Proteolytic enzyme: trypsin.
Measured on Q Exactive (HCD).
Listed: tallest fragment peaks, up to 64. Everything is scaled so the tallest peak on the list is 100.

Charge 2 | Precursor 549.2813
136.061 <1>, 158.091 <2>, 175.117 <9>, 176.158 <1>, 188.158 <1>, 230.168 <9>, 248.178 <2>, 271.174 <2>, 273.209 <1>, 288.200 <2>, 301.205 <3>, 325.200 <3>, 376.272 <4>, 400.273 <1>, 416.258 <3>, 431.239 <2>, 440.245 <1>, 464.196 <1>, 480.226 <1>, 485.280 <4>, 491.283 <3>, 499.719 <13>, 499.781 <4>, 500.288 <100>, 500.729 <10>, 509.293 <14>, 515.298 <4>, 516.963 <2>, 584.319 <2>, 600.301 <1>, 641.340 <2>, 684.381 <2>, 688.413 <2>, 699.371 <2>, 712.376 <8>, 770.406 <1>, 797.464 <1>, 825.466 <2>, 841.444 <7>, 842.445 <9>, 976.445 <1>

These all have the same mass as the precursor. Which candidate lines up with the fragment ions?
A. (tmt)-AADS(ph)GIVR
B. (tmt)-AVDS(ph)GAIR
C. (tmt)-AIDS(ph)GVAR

Chosen: B ((tmt)-AVDS(ph)GAIR). b and y ions matched to peaks: 2 for A, 6 for B and 2 for C.

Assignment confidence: 99%
Assignments:
y1-17: 158.091
y1: 175.117
cleaved tag: 230.168
y2-17: 271.174
a1: 273.209
y2: 288.200
b1: 301.205
b2: 400.273
y4: 416.258
y5-98: 485.280
precursor-98(2+): 500.288
b3: 515.298
b4-98: 584.319
y6-98: 600.301
b5-98: 641.340
y7-98: 699.371
b6-98: 712.376
b7-98: 825.466